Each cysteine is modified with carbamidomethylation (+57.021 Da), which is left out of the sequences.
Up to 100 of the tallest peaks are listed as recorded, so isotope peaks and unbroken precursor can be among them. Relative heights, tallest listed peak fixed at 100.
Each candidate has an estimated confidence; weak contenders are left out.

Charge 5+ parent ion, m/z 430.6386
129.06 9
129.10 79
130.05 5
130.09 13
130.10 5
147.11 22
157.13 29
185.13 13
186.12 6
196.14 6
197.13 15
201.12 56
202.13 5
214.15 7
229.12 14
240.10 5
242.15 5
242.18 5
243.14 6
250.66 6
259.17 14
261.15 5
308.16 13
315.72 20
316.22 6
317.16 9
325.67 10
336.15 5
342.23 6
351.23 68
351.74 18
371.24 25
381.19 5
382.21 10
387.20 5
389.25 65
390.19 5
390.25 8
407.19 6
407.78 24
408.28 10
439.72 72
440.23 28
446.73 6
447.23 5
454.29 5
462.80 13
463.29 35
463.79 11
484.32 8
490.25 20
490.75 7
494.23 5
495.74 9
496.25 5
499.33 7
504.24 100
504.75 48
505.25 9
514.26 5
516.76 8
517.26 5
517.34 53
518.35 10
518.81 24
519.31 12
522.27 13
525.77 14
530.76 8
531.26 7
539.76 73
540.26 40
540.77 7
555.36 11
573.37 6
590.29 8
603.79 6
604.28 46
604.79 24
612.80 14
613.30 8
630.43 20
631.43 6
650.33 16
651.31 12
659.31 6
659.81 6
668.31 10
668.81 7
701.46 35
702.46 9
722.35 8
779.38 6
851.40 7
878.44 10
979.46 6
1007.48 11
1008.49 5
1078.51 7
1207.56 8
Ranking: {"DLQHRLDEAEQIALKGGKK": 0.50, "DLQHRLDEAEQLALKGGKK": 0.50}
I/L variants: identical fragment masses.
Precursor neutral mass: 2148.157 Da
Annotation (first sequence): y1-H2O = 129.10, y1-NH3 = 130.09, y1-H2O 13C = 130.10, y1 = 147.11, int(IA-CO) = 157.13, int(IA) = 185.13, int(KG) = 186.12, a2 = 201.12, a2 13C = 202.13, int(LQ-CO) = 214.15, b2 = 229.12, int(LQ) = 242.15, int(LK) = 242.18, int(KGG) = 243.14, y5-NH3²⁺ = 250.66, y5²⁺ = 259.17, y6²⁺ = 315.72, y6²⁺ 13C = 316.22, b5-NH3²⁺ = 317.16, b5²⁺ = 325.67, y7²⁺ = 351.23, y7²⁺ 13C = 351.74, y4-H2O = 371.24, b6²⁺ = 382.21, y4 = 389.25, y4 13C = 390.25, y8²⁺ = 407.78, y8²⁺ 13C = 408.28, b7²⁺ = 439.72, b7²⁺ 13C = 440.23, y9-NH3²⁺ = 463.29, y9-NH3²⁺ 13C = 463.79, b4 = 494.23, b8-NH3²⁺ = 495.74, b8²⁺ = 504.24, b8²⁺ 13C = 504.75, b8²⁺ 13C2 = 505.25, int(RLDE) = 514.26, y5 = 517.34, y5 13C = 518.35, int(HRLD) = 522.27, b9-H2O²⁺ = 530.76, b9-H2O²⁺ 13C = 531.26, b9²⁺ = 539.76, b9²⁺ 13C = 540.26, b9²⁺ 13C2 = 540.77, b10²⁺ = 604.28, b10²⁺ 13C = 604.79, y6 = 630.43, y6 13C = 631.43, b5 = 650.33, b11-H2O²⁺ = 659.31, b11-H2O²⁺ 13C = 659.81, b11²⁺ = 668.31, b11²⁺ 13C = 668.81, y7 = 701.46, y7 13C = 702.46, b7 = 878.44, b8 = 1007.48, b8 13C = 1008.49, b9 = 1078.51, b10 = 1207.56

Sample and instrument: Sample organism: Homo sapiens. Experimental condition: clinical group: histologically normal; time: fetal; material: heart; extract: basic reversed-phase peptide fractionation; method: basic reversed-phase fractionation, LTQ Orbitrap Elite; fraction: 19. The enzyme used for digestion was trypsin. Fragmentation was done with HCD.